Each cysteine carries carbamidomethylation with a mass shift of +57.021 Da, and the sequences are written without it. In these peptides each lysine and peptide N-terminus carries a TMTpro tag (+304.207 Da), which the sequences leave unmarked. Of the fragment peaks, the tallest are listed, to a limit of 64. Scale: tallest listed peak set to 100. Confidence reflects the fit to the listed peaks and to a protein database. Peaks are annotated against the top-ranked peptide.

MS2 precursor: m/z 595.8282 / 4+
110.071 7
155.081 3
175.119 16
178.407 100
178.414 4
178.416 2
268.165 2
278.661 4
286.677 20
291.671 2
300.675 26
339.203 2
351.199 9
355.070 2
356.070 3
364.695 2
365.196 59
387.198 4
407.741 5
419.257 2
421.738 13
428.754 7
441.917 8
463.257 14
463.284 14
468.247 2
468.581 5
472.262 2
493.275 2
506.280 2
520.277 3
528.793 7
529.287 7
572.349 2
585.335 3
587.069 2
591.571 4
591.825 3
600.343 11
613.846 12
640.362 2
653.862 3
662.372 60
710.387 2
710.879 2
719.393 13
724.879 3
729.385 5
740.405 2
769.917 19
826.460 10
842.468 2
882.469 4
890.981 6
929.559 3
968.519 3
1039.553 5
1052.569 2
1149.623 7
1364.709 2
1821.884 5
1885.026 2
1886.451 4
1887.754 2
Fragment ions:
  175.119 y1 +R
  387.198 y3 +PD
  428.754 y7(2+)
  493.275 y8(2+) +E
  528.793 y9(2+) +A
  585.335 y10(2+) +I
  613.846 y11(2+) +G
  662.372 y12(2+) +P
  441.917 y12(3+)
  719.393 y13(2+) +N
  769.917 y14(2+) +T
  826.460 y15(2+) +L
  890.981 y16(2+) +E
  463.284 b2 +GT
  600.343 b3 +H
  300.675 b3(2+)
  729.385 b4 +E
  365.196 b4(2+)
  842.468 b5 +L
  421.738 b5(2+)
  472.262 b6(2+) +T
  529.287 b7(2+) +N
  740.405 y6-NH3
  968.519 y8-NH3
  710.387 y13-H2O(2+)
  710.879 y13-NH3(2+)
  882.469 y16-NH3(2+)
  291.671 b3-H2O(2+)
  463.257 b6-H2O(2+)
  1039.553 b7-H2O
  520.277 b7-H2O(2+)
  653.862 b10-H2O(2+)
  572.349 a3
  591.571 precursor-NH3(4+)
  155.081 internal-PG
  268.165 internal-PGI
  339.203 internal-PGIA
  468.247 internal-PGIAE
  110.071 imm H
  591.825 precursor-NH3(4+) M+1
Call: GTHELTNPGIAEVTIRPDR
Chance of being right: 99%
PTMs: only the fixed ones
Calculated mass: 2379.2831 Da
Share of listed intensity explained: 66%
Bonds covered: 13 of 18
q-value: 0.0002
Protein: Guanine nucleotide-binding protein subunit beta-like protein 1 (GNB1L, Q9BYB4)
Organism: Homo sapiens
Observed mass: 2379.284 Da

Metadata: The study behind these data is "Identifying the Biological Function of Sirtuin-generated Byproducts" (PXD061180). Taxon: Homo sapiens. Recorded for this sample: strain: HCT116; material: cell lysate; extract: soluble fraction after 48-58 °C heat gradient; multiplexed treatments: water control, O-acetyl-ADP-ribose, ADP-ribose, nicotinamide, NAD, AMP (1 mM each). Enzyme: trypsin. MS instrument: Orbitrap Fusion Lumos | fragmentation: HCD.